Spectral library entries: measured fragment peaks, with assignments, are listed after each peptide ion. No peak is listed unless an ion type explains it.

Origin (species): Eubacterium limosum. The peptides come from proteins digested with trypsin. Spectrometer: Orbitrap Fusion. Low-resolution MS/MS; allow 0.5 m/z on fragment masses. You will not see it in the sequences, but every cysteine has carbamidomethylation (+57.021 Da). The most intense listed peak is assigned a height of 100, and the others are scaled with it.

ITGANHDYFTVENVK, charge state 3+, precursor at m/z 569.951
(187.17,4) = a2+
(215.11,6) = b2+
(418.85,4) = y7++
(436.75,3) = b8++
(489.28,7) = y4+
(490.24,2) = y4+ iso1
(510.45,6) = b9++
(558.13,14) = y9++
(564.04,41) = p-H2O+++
(588.36,7) = y5+
(589.32,3) = y5+ iso1
(610.53,2) = b11++
(689.33,12) = y6+
(690.45,3) = y6+ iso1
(718.97,2) = y12++
(738.58,16) = y13-H2O++
(747.51,100) = y13++
(798.11,36) = y14++
(836.37,4) = y7+
(837.35,2) = y7+ iso1
(872.32,2) = b8+
How sure: secure

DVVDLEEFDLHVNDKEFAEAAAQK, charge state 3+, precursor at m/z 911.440
(429.35,8) = b4+
(542.27,8) = b5+
(617.41,3) = y6+
(661.61,14) = y12++
(688.45,5) = y7+
(710.97,9) = y13++
(768.99,15) = y20+++
(779.56,26) = y14++
(800.29,4) = b7+
(807.32,13) = y21+++
(835.57,14) = y8+
(840.39,68) = y22+++
(893.63,21) = y16++
(967.14,31) = y17++
(1022.72,11) = y18-H2O++ or b17++
(1031.76,49) = y18++
(1096.22,73) = y19++
(1152.89,33) = y20++
(1175.51,6) = b10+
(1176.67,3) = b10+ iso1
(1210.34,100) = y21++
(1251.05,8) = y22-NH3++ or y22-H2O++
(1259.95,49) = y22++
(1321.58,2) = y12+
(1411.64,6) = b12+
How sure: secure

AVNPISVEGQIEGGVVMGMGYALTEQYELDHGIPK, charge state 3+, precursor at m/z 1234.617
(771.99,8) = y13++
(935.42,11) = b19++
(1011.57,16) = y18++
(1077.26,15) = y19++
(1126.65,17) = y20++
(1140.25,100) = y32+++
(1176.26,6) = y21++
(1178.16,40) = y33+++
(1199.45,11) = y10+
(1200.31,10) = y10+ iso1
(1204.49,23) = y22++
(1297.86,62) = y24++
(1354.63,47) = y25++
(1418.11,6) = y26++
(1446.88,59) = y27++
(1450.84,6) = b15+
(1502.45,8) = y28-H2O++
(1511.42,90) = y28++
(1549.78,8) = b16+
(1550.73,8) = b16+ iso1
(1560.63,12) = y29++
(1604.35,50) = y30++
(1709.54,18) = y32++
(1730.21,16) = b33++
(1868.86,4) = b19+
How sure: secure

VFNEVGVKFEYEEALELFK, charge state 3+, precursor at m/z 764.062
(294.20,7) = y2+
(407.21,8) = y3+
(536.29,36) = y4+
(575.21,15) = b10++
(589.25,19) = b5+
(656.77,10) = b11++
(709.39,19) = y11++
(720.35,15) = y6+
(721.52,58) = b12++
(773.34,11) = y12++
(786.33,17) = b13++
(821.53,35) = b14++
(822.93,8) = y13++
(849.46,25) = y7+
(850.59,12) = y7+ iso1
(851.50,100) = y14++
(873.50,13) = b8+
(878.24,42) = b15++
(901.05,56) = y15++
(942.68,22) = b16++
(965.72,31) = y16++
(978.55,21) = y8+
(979.63,7) = y8+ iso1
(999.27,22) = b17++
(1022.36,59) = y17++
(1072.85,49) = b18++
(1141.51,12) = y9+
(1142.31,6) = y9+ iso1
(1312.56,8) = b11+
(1313.59,6) = b11+ iso1
How sure: secure